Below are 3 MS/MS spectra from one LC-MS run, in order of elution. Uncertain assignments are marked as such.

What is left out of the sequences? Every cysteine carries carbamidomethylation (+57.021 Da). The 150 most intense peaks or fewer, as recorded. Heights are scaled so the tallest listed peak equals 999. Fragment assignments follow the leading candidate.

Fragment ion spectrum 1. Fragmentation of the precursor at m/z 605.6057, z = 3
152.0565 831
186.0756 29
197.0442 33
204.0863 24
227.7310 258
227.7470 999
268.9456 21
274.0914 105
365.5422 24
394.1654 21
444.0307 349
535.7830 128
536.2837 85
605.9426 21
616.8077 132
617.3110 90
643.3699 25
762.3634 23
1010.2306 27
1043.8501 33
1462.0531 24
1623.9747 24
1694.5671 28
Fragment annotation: 394.1654 = y6(2+)
What it could be:
1. NYLDVYPYDHWSDK	0.40

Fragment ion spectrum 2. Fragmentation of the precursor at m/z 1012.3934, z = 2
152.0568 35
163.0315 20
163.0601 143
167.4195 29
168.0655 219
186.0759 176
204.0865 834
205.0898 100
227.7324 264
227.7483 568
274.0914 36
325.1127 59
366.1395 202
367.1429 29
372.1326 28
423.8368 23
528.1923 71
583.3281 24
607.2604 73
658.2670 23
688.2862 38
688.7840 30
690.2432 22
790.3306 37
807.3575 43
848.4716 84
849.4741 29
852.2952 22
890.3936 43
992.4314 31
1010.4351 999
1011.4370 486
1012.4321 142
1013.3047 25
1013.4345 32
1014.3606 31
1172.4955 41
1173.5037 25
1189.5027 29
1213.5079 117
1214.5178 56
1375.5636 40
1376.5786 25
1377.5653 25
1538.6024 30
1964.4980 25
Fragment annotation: none made
What it could be: unidentified

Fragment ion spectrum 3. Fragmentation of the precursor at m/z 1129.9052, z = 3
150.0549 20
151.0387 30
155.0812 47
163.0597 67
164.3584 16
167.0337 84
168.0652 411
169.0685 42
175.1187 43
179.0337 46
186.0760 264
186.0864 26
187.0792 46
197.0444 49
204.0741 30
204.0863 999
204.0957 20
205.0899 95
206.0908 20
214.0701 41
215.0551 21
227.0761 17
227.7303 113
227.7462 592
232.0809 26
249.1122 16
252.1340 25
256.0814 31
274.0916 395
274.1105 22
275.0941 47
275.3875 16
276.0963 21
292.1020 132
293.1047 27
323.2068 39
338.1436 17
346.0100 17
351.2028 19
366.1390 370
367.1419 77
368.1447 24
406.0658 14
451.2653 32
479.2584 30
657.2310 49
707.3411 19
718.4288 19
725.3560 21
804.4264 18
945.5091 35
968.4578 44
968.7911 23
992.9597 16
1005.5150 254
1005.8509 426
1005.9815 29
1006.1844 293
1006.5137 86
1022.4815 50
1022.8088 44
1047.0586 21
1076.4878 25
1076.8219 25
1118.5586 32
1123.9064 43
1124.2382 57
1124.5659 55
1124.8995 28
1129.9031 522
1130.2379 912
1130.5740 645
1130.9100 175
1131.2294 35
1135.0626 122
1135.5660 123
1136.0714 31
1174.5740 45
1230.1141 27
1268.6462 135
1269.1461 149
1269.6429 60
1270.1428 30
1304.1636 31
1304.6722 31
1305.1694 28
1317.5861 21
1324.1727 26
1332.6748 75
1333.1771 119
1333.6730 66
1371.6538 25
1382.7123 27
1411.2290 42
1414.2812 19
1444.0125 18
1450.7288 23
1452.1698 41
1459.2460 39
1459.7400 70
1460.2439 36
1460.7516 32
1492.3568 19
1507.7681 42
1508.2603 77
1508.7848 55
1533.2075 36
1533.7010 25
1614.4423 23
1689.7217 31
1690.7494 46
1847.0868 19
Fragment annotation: 175.1187 = y1 +R | 1174.5740 = y12 | 1135.0626 = y25(2+) | 1268.6462 = y28(2+) +PGI | 1304.1636 = y29(2+) +A | 1332.6748 = y30(2+) +G | 1459.2460 = y33(2+) +PGV | 1507.7681 = y34(2+) +P | 1324.1727 = y30-17(2+) | 1450.7288 = y33-17(2+) | 707.3411 = b8-17 | 1123.9064 = parent-18(3+) | 1129.9031 = parent(3+) | 1124.2382 = parent-18(3+) M+1 | 1124.5659 = parent-18(3+) M+2 | 1124.8995 = parent-18(3+) M+3 | 1130.2379 = parent(3+) M+1 | 1130.5740 = parent(3+) M+2 | 1130.9100 = parent(3+) M+3 | 1135.5660 = y25(2+) M+1 | 1136.0714 = y25(2+) M+2 | 1269.1461 = y28(2+) M+1 | 1269.6429 = y28(2+) M+2 | 1270.1428 = y28(2+) M+3 | 1304.6722 = y29(2+) M+1 | 1305.1694 = y29(2+) M+2 | 1333.1771 = y30(2+) M+1 | 1333.6730 = y30(2+) M+2 | 1459.7400 = y33(2+) M+1 | 1460.2439 = y33(2+) M+2 | 1460.7516 = y33(2+) M+3 | 1508.2603 = y34(2+) M+1
What it could be:
1. QSGTPPGVGAPGIPGASVVGGAGGREPSTTSGGGQLNR	0.60

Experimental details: The proteins had been digested by trypsin. Fragmentation type: HCD.